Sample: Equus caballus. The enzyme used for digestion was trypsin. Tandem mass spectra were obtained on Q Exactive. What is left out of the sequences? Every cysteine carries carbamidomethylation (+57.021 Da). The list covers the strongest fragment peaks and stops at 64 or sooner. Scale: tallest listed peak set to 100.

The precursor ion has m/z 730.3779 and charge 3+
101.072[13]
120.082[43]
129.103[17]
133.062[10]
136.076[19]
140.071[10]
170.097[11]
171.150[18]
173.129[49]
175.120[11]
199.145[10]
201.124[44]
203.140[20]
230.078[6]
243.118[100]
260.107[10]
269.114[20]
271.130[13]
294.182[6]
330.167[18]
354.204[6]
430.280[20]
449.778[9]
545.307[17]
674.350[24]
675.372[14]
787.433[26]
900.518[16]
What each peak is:
  101.072 immonium Q
  120.082 immonium F
  171.150 a(2)
  175.120 y(1)
  199.145 b(2)
  430.280 y(4)
  545.307 y(5)
  674.350 y(6)
  787.433 y(7)
  900.518 y(8)
Sequence: VVNDDFSQVADVLLEDGVVR
Posterior probability: 0.90
Calculated monoisotopic mass: 2188.1012 Da; Precursor error: +4.9 ppm; Matched intensity: 34%; Bonds covered: 7 of 19; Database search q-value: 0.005; From protein: Dihydropyrimidinase (DPYS, A0A9L0RAI7); Location: 14-33